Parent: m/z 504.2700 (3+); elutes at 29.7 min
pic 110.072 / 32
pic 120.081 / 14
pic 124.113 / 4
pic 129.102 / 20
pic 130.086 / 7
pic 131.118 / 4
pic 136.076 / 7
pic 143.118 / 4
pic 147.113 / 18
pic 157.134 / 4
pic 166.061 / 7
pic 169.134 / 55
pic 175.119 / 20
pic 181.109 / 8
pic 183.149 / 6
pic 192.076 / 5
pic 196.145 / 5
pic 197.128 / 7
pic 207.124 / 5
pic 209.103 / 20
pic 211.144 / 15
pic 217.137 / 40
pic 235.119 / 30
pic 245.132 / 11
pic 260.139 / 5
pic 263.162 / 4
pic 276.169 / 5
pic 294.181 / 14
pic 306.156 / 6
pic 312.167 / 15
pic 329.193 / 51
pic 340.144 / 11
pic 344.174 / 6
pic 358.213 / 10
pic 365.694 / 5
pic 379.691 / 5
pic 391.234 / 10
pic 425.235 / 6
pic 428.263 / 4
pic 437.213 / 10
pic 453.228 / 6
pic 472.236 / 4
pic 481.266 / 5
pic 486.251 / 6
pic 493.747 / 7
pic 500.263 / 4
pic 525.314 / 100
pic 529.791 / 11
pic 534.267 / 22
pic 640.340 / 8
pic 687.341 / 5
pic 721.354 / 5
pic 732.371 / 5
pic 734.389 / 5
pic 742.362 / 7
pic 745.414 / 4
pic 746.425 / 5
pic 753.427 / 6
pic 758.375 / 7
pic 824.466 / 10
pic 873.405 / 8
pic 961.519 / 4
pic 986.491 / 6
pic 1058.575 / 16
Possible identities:
1. IMAHPHALDPVPGR, possible, 50%
2. LMAHPHALDPVPGR, possible, 50%
Precursor neutral mass: 1509.788 Da
Interpreted peaks for the first candidate:
- 175.119: y1
- 329.193: y3
- 428.263: y4
- 525.314: y5
- 263.162: y5^2
- 640.340: y6
- 753.427: y7
- 824.466: y8
- 961.519: y9
- 481.266: y9^2
- 1058.575: y10
- 529.791: y10^2
- 245.132: b2
- 453.228: b4
- 687.341: b6
- 344.174: b6^2
- 758.375: b7
- 379.691: b7^2
- 986.491: b9
- 493.747: b9^2
- 312.167: y3-17
- 217.137: a2
- 425.235: a4
- 169.134: PV-28 internal
- 181.109: AH-28 internal
- 197.128: PV internal
- 207.124: HP-28 internal
- 209.103: AH internal
- 235.119: HP internal
- 294.181: PVP internal
- 306.156: AHP internal
- 340.144: MAH internal
- 437.213: HALD internal
- 534.267: PHALD internal
- 110.072: immonium H

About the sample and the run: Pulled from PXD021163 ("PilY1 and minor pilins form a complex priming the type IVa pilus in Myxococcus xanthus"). The sample material stems from Myxococcus xanthus DK 1622. Cleaved with trypsin. Acquisition instrument: Q Exactive.